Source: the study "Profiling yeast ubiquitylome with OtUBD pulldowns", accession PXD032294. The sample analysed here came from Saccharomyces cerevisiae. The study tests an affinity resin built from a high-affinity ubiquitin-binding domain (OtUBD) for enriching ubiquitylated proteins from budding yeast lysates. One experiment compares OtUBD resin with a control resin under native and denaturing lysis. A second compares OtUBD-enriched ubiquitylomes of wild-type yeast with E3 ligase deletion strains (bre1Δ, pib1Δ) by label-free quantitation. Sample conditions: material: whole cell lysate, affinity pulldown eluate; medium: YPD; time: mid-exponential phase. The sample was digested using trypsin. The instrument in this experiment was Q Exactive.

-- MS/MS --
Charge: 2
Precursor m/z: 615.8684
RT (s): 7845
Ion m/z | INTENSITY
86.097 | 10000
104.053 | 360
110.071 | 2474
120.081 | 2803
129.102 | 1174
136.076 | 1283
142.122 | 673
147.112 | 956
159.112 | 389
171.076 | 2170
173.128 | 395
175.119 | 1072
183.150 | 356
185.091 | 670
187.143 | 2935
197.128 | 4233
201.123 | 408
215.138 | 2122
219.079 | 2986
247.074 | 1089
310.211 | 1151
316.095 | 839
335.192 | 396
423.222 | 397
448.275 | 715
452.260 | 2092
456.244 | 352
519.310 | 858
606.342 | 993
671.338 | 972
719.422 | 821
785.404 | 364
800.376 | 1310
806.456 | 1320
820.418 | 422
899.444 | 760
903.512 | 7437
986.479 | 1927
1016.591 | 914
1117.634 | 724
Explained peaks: 147.11 [y_1+], 335.19 [y_3+], 448.28 [y_4+], 519.31 [y_5+], 606.34 [y_6+], 719.42 [y_7+], 806.46 [y_8+], 903.51 [y_9+], 452.26 [y_9++], 1016.59 [y_10+], 1117.63 [y_11+], 215.14 [b_2+], 129.10 [y_1-H2O+], 197.13 [b_2-H2O+], 310.21 [b_3-H2O+], 187.14 [a_2+], 173.13 [int(SL-CO)], 185.09 [int(PS)], 201.12 [int(SL)], 456.24 [int(PSLSA)], 86.10 [Imm-L/I]
First choice: ITLPSLSALSTK
Reliability: 0.99
Runners-up: none found
Modifications: none | Matched intensity: 64% | Bond coverage: 10 of 11 | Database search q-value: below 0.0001 | Protein match: Transcriptional regulatory protein SIN3 (SIN3, P22579)
Further peaks fit a co-eluting peptide: DMSVETFFEK (2+, m/z 616.78): 247.07 [b_2+], 423.22 [y_3+], 671.34 [y_5+], 800.38 [y_6+], 899.44 [y_7+], 986.48 [y_8+]